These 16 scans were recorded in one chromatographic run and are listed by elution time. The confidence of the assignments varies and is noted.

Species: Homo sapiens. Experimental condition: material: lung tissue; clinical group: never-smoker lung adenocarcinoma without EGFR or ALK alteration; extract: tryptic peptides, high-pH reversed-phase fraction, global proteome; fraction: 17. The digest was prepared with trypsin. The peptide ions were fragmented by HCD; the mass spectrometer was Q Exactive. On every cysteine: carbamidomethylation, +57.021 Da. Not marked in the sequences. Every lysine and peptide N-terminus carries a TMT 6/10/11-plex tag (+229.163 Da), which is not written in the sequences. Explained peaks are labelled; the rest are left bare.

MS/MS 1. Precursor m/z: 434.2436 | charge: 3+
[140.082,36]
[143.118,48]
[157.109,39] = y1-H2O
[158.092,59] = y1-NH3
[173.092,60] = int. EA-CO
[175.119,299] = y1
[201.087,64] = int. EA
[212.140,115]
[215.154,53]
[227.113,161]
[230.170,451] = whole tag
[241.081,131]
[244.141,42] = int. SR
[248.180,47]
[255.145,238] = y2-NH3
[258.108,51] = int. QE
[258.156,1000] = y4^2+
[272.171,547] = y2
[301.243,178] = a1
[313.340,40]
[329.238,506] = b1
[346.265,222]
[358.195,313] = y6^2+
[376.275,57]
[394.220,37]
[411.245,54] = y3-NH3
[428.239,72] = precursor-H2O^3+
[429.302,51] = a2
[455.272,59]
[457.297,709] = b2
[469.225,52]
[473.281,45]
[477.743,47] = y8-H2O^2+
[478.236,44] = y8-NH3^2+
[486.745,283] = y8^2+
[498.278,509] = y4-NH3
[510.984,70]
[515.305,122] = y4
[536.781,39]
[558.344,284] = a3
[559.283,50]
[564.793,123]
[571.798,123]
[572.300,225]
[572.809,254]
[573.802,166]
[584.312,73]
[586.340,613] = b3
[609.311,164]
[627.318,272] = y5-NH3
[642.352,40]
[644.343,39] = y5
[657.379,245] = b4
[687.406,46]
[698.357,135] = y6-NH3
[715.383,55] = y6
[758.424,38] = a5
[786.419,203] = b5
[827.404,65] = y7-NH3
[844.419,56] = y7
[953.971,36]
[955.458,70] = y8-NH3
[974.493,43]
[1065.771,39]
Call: VQEAESRPR, 99%
Modified residues: only the fixed ones
Calculated monoisotopic mass: 1299.7098 Da
Precursor mass error: -0.6 ppm
Intensity explained: 75%
Source protein: Rho guanine nucleotide exchange factor 1 (ARHGEF1, Q92888)
Protein positions: 540-548
Order not fixed by the main ion series: S6-R7

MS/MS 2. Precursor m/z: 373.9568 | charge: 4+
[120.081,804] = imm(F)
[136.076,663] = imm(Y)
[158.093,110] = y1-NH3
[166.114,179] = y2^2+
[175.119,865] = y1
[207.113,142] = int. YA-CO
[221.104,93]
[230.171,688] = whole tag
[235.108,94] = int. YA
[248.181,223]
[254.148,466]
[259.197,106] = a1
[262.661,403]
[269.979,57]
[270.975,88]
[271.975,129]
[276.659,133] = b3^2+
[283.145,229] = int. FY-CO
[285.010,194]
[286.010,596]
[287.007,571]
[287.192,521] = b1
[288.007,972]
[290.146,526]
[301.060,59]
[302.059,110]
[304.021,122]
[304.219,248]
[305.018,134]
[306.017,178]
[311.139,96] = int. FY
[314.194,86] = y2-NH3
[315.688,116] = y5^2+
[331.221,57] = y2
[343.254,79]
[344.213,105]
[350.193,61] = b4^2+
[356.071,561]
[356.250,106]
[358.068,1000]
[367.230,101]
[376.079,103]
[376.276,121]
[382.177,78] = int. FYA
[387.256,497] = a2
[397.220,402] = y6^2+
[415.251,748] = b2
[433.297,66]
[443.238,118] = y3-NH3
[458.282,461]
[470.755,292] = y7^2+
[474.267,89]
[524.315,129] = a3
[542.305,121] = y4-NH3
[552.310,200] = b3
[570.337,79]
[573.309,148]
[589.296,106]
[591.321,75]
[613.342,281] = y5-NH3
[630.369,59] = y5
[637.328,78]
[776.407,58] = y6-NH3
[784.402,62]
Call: GQHFYAVERR via the M+1 peak, 99%
Modified residues: only the fixed ones
Calculated monoisotopic mass: 1490.7945 Da
Intensity explained: 48%
Source protein: Thyroid receptor-interacting protein 6 (TRIP6, Q15654)
Protein positions: 316-325
Order not fixed by the main ion series: A6-E8

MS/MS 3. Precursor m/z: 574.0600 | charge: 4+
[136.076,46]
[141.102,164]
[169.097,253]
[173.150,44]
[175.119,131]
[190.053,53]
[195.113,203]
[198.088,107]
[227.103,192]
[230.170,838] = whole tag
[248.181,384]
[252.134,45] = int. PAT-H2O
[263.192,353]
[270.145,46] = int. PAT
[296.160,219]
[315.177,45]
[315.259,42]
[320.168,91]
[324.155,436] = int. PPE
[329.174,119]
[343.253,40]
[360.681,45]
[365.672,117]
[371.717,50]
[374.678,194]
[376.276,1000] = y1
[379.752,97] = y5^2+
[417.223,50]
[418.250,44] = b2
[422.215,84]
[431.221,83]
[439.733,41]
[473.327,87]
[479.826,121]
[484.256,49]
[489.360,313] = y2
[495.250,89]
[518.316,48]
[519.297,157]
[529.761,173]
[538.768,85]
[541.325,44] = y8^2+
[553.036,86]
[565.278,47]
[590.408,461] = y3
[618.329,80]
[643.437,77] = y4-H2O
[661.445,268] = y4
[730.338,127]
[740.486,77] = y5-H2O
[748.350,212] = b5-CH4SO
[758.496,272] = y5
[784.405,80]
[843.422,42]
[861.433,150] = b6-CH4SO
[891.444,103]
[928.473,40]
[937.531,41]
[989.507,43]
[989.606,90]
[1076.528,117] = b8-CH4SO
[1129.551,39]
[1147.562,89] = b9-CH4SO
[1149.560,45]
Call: TSM[Oxidation]CSIQSAPPEPATLK via the M+1 peak, 90%
Modified residues: oxidation on M3
Calculated monoisotopic mass: 2291.1907 Da
Intensity explained: 49%
Source protein: Calpastatin (CAST, P20810)
Protein positions: 410-426
Order not fixed by the main ion series: T1-S2, M3-A9, P10-E12

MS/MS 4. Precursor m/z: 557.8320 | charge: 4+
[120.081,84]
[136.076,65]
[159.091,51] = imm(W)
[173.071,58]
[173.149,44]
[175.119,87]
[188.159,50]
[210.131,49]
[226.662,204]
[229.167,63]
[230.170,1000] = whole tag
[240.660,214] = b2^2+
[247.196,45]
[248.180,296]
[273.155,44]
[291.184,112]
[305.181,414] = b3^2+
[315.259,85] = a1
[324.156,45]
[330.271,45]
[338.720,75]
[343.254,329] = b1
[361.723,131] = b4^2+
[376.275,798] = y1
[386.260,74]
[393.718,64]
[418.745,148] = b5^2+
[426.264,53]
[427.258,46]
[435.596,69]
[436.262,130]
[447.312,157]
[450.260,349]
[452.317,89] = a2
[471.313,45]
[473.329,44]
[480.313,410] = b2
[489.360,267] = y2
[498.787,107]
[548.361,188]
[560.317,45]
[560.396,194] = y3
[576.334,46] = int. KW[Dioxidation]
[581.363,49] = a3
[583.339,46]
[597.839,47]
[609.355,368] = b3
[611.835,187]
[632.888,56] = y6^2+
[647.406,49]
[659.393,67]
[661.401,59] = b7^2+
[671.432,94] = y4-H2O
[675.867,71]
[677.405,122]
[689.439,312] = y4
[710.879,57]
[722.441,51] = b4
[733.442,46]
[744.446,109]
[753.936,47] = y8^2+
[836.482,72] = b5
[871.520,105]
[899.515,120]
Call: LHELNQKW[Dioxidation]EALK, 90%
Modified residues: dioxidation on W8
Calculated monoisotopic mass: 2227.2933 Da
Precursor mass error: +2.5 ppm
Intensity explained: 58%
Source protein: Spectrin alpha chain, non-erythrocytic 1 (SPTAN1, Q13813)
Protein positions: 865-876
Order not fixed by the main ion series: none

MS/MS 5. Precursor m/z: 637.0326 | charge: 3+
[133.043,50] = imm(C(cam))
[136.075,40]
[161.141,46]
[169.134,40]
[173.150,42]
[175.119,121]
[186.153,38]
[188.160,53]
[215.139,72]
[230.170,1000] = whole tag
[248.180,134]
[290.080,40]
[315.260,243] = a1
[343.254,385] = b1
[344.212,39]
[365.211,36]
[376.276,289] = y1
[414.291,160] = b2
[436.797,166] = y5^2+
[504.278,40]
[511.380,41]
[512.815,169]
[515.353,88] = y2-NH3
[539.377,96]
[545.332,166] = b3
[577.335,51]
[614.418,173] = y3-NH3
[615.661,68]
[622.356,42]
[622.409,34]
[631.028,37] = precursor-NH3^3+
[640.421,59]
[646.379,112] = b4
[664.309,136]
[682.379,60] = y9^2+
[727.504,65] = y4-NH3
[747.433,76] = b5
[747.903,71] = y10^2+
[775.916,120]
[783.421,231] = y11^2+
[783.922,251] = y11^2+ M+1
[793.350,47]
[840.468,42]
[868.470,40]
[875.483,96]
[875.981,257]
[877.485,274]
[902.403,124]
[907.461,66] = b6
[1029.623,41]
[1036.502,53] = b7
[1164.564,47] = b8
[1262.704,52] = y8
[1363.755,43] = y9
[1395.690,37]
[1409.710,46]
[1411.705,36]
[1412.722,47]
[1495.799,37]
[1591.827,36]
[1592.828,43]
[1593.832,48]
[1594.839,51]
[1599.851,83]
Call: IAMTTCEQIVRK via the M+1 peak, 99%
Modified residues: only the fixed ones
Calculated monoisotopic mass: 1907.0738 Da
Intensity explained: 57%
Source protein: CCR4-NOT transcription complex subunit 1 (CNOT1, A5YKK6)
Protein positions: 1415-1426
Order not fixed by the main ion series: I9-R11

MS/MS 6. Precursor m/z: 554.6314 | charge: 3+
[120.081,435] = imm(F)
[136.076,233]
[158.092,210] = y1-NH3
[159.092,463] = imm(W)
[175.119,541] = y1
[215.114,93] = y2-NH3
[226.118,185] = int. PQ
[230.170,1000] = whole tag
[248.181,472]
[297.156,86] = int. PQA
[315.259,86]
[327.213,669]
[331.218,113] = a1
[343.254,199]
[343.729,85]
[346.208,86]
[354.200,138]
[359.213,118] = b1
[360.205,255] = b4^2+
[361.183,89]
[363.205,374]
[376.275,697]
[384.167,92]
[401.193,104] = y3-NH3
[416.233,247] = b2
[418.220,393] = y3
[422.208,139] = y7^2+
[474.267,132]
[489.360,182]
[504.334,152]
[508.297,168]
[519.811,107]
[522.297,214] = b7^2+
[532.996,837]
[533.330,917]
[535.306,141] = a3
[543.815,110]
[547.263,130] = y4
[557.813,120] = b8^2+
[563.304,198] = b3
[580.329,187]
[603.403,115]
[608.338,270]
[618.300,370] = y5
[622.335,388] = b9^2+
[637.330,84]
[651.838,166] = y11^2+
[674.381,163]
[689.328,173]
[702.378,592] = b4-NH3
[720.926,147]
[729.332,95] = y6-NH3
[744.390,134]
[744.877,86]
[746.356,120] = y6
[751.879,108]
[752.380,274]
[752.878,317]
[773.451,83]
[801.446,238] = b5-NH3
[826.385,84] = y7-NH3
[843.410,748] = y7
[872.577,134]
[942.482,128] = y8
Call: EGFRVPQAEWGR via the M+1 peak, 99%
Modified residues: only the fixed ones
Calculated monoisotopic mass: 1659.8684 Da
Intensity explained: 50%
Source protein: Cytosolic endo-beta-N-acetylglucosaminidase (ENGASE, Q8NFI3)
Protein positions: 723-734
Order not fixed by the main ion series: W10-G11

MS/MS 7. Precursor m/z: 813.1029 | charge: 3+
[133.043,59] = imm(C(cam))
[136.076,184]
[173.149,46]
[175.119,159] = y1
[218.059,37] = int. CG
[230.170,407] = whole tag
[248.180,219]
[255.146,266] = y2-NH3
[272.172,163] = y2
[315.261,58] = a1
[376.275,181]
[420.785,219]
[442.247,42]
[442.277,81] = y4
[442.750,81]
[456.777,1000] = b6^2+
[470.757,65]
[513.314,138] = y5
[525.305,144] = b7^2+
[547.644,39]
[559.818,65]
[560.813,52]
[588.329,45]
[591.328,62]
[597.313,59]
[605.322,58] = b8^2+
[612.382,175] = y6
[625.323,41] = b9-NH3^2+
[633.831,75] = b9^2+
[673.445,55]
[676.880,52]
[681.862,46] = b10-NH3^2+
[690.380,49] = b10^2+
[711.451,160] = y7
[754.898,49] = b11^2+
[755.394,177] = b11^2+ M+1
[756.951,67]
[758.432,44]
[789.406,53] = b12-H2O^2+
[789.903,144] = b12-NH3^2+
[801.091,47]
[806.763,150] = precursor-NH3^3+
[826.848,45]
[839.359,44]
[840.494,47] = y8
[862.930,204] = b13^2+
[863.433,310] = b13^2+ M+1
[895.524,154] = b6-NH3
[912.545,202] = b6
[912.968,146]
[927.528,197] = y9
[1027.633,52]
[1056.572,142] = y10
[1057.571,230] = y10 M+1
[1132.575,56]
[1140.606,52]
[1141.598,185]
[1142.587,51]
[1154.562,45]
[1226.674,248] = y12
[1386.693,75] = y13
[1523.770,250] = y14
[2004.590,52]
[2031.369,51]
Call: ILRGQDHCGIESEVVAGIPR via the M+2 peak, 90%
Modified residues: only the fixed ones
Calculated monoisotopic mass: 2434.2954 Da
Intensity explained: 71%
Source protein: Cathepsin B (CTSB, P07858)
Protein positions: 312-331
Order not fixed by the main ion series: I1-D6, G17-I18

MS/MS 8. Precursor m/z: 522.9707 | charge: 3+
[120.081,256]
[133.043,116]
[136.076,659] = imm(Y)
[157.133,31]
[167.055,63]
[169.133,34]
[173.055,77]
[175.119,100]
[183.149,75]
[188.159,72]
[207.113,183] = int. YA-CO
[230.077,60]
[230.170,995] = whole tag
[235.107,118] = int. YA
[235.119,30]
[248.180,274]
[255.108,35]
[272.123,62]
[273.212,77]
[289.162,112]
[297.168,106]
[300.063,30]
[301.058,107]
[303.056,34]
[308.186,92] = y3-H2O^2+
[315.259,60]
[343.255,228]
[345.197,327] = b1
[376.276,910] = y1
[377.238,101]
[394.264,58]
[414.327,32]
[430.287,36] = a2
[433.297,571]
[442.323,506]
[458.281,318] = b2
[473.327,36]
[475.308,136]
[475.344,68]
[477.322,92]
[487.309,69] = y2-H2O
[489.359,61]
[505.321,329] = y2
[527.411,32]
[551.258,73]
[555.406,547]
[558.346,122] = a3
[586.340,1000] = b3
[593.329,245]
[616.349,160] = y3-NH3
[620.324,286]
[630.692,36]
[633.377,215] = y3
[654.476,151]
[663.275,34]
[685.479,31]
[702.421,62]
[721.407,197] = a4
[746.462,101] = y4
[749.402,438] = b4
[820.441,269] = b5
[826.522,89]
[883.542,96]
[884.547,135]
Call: DLQYALQEK via the M+1 peak, 99%
Modified residues: only the fixed ones
Calculated monoisotopic mass: 1564.8867 Da
Intensity explained: 54%
Source protein: Isoform Beta of cGMP-dependent protein kinase 1 (PRKG1, Q13976-2)
Protein positions: 6-14
Order not fixed by the main ion series: none

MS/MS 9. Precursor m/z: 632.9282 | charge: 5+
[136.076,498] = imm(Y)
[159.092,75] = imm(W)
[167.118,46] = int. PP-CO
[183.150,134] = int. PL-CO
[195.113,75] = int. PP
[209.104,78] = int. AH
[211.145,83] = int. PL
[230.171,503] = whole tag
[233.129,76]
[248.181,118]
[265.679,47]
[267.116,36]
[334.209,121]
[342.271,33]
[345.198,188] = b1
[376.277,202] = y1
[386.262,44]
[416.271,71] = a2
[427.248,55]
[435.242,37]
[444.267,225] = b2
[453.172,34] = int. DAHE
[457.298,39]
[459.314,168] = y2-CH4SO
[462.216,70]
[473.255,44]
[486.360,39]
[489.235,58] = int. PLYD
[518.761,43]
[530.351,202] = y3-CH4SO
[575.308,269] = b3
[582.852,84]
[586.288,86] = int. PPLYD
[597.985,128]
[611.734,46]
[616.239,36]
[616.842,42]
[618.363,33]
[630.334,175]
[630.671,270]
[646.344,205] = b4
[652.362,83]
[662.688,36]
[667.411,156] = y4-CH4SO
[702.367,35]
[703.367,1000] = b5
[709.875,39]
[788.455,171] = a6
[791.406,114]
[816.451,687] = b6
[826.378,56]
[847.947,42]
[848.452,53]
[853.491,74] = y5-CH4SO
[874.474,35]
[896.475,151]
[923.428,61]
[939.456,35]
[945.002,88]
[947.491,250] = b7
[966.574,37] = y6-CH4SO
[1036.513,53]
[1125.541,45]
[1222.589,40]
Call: DVMAGLMYPPPLYDAHELWHAM[Oxidation]K via the M+1 peak, 70%

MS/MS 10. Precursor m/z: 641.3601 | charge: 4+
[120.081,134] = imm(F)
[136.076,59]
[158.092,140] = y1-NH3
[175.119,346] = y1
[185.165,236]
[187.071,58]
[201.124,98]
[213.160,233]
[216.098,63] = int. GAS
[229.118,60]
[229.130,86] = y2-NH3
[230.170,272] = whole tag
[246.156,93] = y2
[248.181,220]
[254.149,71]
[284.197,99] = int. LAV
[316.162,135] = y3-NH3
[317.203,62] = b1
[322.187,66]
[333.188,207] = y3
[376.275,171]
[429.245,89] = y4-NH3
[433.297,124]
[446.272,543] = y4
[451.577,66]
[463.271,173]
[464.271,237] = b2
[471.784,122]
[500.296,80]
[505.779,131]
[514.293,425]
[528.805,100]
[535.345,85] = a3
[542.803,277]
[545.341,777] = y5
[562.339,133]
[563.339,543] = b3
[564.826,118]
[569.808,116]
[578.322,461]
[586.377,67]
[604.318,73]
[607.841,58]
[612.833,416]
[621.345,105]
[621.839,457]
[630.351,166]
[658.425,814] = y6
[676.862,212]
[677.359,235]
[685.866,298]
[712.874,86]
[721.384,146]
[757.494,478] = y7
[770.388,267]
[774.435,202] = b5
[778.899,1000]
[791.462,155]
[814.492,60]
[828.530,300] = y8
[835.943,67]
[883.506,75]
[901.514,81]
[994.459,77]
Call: SFVPNM[Oxidation]IGGASQADLAVLVISAR via the M+1 peak, 90%
Modified residues: oxidation on M6
Calculated monoisotopic mass: 2560.3886 Da
Intensity explained: 43%
Order not fixed by the main ion series: P4-N5, M6-L15

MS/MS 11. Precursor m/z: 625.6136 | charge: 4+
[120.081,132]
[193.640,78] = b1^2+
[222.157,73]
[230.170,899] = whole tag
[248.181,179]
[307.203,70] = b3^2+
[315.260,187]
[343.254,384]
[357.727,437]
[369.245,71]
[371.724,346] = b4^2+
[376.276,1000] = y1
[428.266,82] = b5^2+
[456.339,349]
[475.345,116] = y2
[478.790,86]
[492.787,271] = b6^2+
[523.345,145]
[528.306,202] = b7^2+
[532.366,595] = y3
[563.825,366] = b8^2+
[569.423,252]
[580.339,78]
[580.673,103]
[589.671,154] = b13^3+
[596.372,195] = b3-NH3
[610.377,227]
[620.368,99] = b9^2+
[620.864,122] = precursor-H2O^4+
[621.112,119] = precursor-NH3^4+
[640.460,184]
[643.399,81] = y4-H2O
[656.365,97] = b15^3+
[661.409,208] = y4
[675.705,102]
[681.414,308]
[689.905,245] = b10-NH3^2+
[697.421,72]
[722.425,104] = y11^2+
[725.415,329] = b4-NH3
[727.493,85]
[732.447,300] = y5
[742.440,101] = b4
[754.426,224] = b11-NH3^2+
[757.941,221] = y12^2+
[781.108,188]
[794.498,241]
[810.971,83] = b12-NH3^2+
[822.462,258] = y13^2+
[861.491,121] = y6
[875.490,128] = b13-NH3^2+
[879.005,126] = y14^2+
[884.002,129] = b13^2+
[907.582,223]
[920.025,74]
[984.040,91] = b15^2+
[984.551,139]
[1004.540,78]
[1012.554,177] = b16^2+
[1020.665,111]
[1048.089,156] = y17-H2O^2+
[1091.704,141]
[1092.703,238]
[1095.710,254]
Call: RLNEIEAALRELEAEGVK via the M+1 peak, 99%
Modified residues: only the fixed ones
Calculated monoisotopic mass: 2497.4270 Da
Intensity explained: 61%
Source protein: [F-actin]-monooxygenase MICAL1 (MICAL1, Q8TDZ2)
Protein positions: 934-951
Order not fixed by the main ion series: L2-N3, R10-L12

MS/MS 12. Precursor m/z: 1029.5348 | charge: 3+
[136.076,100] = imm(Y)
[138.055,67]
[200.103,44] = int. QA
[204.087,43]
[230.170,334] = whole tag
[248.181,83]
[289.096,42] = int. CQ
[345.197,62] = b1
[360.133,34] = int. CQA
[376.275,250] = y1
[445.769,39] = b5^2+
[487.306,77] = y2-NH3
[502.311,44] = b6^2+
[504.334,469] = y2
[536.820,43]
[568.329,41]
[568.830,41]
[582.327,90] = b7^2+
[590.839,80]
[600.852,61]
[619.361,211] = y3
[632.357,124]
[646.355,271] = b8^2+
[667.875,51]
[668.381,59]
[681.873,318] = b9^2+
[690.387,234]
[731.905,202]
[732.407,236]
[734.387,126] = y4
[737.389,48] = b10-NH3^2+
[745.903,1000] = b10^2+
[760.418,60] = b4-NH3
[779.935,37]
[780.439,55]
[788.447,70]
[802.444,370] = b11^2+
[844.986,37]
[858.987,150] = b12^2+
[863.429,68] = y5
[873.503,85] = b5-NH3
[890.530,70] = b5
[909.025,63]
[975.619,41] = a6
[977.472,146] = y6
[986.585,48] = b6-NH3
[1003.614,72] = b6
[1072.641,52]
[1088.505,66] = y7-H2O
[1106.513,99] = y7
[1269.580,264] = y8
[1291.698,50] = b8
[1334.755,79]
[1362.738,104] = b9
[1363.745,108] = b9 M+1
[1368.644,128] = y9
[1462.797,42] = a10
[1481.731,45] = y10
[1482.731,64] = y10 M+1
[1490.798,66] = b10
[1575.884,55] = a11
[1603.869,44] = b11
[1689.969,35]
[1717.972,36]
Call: DRYLLLCQAQLLVYENEDDQK via the M+2 peak, 90%
Modified residues: only the fixed ones
Calculated monoisotopic mass: 3083.6003 Da
Intensity explained: 76%
Source protein: Pleckstrin homology domain-containing family O member 2 (PLEKHO2, Q8TD55)
Protein positions: 38-58
Order not fixed by the main ion series: R2-L5

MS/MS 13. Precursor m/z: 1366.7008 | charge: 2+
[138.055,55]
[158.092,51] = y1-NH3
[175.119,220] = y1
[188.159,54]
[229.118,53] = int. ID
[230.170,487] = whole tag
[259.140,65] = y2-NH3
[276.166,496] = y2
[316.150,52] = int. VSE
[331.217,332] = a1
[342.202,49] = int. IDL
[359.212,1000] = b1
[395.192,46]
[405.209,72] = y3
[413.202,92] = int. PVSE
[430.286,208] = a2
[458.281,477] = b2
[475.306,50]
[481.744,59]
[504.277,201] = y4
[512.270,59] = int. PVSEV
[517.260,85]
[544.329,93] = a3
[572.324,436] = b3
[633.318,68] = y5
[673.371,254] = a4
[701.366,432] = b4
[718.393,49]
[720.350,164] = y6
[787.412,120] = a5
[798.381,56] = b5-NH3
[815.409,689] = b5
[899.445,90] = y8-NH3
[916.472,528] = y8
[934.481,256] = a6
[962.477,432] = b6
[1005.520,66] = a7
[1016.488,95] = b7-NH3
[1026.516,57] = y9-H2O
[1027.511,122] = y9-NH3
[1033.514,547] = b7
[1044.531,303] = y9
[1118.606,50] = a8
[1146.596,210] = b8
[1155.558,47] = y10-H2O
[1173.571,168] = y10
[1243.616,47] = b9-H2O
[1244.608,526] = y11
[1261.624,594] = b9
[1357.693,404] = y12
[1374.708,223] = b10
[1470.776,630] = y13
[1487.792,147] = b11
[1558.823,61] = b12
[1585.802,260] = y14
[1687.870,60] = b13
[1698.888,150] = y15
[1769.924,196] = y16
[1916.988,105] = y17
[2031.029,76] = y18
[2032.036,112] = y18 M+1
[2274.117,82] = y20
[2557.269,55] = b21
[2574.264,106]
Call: EVNENFAIDLIAEQPVSEVETR via the M+1 peak, 99%
Modified residues: only the fixed ones
Calculated monoisotopic mass: 2730.3915 Da
Intensity explained: 96%
Source protein: NADH dehydrogenase [ubiquinone] iron-sulfur protein 6, mitochondrial (NDUFS6, O75380)
Protein positions: 62-83
Order not fixed by the main ion series: P15-V16

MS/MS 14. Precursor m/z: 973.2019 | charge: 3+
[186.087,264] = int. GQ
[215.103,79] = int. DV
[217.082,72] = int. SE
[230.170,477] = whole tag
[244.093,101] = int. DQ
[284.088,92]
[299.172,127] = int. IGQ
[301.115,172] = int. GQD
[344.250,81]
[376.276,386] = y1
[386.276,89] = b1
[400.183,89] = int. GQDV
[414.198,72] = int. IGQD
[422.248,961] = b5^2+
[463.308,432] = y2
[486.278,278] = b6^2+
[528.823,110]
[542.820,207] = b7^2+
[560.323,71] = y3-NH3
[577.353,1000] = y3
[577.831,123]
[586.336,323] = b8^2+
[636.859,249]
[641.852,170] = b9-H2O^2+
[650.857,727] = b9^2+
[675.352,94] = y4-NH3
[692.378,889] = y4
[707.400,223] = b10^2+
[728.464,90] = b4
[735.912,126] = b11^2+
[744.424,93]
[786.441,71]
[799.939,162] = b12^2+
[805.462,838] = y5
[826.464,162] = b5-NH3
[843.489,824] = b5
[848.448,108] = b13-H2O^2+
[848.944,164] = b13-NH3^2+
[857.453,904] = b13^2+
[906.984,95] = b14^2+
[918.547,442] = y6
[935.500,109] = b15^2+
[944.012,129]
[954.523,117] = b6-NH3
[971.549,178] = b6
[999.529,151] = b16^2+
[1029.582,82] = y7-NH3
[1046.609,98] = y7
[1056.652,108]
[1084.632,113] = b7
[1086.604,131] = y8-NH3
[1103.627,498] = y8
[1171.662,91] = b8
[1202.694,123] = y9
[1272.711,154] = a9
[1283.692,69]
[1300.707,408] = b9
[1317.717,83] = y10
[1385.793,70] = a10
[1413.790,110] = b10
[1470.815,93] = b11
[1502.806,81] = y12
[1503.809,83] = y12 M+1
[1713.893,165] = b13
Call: RQTLDQLSEIGQDVGQLLDNSK via the M+2 peak, 99%
Modified residues: only the fixed ones
Calculated monoisotopic mass: 2914.5766 Da
Intensity explained: 93%
Source protein: Utrophin (UTRN, P46939)
Protein positions: 584-605
Order not fixed by the main ion series: Q2-L4

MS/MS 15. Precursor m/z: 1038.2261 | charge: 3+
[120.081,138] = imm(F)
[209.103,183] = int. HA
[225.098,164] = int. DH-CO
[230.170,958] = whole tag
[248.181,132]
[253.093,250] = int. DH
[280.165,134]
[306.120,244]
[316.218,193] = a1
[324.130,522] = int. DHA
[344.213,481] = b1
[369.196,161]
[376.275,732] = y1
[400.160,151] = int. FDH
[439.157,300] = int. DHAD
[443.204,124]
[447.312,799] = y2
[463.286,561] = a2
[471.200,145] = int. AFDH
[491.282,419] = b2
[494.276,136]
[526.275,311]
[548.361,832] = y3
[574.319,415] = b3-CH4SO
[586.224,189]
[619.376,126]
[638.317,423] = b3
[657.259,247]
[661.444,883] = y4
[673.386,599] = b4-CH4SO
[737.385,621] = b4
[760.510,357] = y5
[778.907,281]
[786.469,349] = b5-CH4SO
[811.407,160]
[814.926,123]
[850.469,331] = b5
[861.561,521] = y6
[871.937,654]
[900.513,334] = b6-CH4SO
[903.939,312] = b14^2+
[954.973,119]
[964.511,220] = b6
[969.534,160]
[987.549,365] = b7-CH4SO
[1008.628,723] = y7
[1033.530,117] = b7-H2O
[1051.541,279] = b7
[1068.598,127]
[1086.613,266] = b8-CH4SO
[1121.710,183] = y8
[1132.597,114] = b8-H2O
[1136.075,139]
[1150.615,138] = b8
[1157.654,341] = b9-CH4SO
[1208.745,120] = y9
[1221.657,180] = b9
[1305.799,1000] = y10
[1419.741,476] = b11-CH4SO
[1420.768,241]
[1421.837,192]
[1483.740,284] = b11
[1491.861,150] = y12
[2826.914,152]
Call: NFM[Oxidation]VINSVAFDHADPSIFTVLTAK via the M+1 peak, 99%
Modified residues: oxidation on M3
Calculated monoisotopic mass: 3110.6516 Da
Intensity explained: 80%
Source protein: Homogentisate 1,2-dioxygenase (HGD, Q93099)
Protein positions: 281-304
Order not fixed by the main ion series: F10-D11, A13-D14

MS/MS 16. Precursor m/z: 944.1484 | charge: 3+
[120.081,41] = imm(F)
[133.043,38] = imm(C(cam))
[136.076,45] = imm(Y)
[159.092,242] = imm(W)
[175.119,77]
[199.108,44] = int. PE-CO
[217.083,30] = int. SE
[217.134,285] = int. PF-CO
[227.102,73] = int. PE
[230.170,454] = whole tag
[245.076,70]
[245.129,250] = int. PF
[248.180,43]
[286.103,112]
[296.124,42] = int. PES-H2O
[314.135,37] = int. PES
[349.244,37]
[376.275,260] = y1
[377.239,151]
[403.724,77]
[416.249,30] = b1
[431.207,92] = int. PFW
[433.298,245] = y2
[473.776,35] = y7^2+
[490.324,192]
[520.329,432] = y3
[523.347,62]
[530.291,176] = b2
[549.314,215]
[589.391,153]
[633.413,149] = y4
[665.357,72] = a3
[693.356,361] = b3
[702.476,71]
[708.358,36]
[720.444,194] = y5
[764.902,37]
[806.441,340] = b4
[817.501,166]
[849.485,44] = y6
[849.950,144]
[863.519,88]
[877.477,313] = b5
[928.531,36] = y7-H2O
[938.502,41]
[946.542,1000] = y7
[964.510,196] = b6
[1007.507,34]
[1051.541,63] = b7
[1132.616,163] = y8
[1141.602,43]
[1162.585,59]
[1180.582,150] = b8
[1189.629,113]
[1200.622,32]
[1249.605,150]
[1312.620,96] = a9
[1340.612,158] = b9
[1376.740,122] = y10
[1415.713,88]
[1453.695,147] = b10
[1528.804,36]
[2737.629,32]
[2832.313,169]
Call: WNYIASSECLPFWPESLSGK via the M+1 peak, 99%
Modified residues: only the fixed ones
Calculated monoisotopic mass: 2828.4249 Da
Intensity explained: 72%
Source protein: Intermembrane lipid transfer protein VPS13C (VPS13C, Q709C8)
Protein positions: 2898-2917
Order not fixed by the main ion series: P11-F12